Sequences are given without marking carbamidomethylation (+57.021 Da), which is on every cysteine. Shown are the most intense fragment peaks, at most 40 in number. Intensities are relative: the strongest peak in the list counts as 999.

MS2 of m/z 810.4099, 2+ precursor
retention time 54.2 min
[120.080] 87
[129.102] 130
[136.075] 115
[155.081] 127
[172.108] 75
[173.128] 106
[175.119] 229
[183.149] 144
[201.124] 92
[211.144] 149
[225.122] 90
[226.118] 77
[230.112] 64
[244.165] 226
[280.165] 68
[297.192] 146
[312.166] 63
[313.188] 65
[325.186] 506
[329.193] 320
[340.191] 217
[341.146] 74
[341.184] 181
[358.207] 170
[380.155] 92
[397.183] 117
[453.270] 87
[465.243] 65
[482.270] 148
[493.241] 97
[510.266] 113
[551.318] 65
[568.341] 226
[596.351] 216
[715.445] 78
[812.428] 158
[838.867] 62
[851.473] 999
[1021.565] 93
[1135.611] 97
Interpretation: DGSPGANGIPGTPGIPGR (confidence 90%)
Mods: none; Monoisotopic mass: 1618.8063 Da; Precursor error: -0.7 ppm; Protein: Collagen triple helix repeat-containing protein 1 (CTHRC1, Q96CG8); Observed mass: 1618.805 Da
Assigned peaks:
y1	175.119
y3	329.193
y6	596.351
y9	851.473
y12	1135.611
y3-NH3	312.166
y5-NH3	482.270
internal PGA	226.118
internal GIPG	325.186
internal PGANG	397.183
internal PGANGI	510.266

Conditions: organism=Homo sapiens. The sample: strain: MO3.13 oligodendroglial cell line; material: cells; treatment: untreated control; medium: DMEM high glucose with 10% FBS. Protein digestion was performed with trypsin. Spectra were recorded on Q Exactive using HCD fragmentation.